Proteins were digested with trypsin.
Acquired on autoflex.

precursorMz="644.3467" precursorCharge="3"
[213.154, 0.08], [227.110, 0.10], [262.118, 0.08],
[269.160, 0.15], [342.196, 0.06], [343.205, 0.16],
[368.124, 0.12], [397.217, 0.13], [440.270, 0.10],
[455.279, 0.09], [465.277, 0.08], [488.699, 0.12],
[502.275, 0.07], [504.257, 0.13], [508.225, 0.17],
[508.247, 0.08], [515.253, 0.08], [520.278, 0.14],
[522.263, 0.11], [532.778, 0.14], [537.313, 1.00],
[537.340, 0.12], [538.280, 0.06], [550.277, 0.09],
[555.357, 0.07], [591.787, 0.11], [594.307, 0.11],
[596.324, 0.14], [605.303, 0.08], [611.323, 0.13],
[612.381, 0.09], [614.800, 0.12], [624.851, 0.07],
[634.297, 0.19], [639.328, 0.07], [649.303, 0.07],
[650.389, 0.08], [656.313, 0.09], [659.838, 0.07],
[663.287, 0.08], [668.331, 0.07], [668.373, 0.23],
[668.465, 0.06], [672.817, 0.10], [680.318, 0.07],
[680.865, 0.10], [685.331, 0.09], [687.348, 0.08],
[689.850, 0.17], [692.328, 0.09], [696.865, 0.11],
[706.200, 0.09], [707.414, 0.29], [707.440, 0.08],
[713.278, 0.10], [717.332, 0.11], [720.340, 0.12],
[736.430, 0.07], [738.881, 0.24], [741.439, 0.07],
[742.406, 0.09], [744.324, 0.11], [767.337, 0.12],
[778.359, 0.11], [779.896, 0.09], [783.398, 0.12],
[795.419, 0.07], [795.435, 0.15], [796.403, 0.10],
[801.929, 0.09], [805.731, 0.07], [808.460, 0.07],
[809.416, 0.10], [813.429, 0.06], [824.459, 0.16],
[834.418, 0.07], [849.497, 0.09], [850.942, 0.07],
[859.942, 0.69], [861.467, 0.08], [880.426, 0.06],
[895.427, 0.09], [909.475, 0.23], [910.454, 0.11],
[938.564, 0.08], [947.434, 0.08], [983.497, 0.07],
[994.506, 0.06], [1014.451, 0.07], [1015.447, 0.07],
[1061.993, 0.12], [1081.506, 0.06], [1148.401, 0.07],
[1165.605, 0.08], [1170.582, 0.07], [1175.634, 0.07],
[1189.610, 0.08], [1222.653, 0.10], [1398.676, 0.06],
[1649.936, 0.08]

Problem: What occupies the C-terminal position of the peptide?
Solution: Histidine (H).

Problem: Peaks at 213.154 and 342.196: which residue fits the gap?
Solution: With a residue mass of 129.043, glutamate (E) matches the gap of 129.042.

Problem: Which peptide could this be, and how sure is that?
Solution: LVEIVGMHDLGVGITLGAH
Match confidence: near certain

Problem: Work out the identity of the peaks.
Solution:
213.154 b2
227.110 y2
342.196 b3
397.217 y4
455.279 b4
668.373 y7
738.881 y15 2+
742.406 b7
795.419 y16 2+
824.459 y9
850.942 y17-H2O 2+
859.942 y17 2+
861.467 b8-H2O
909.475 y18 2+
994.506 b9
1189.610 y12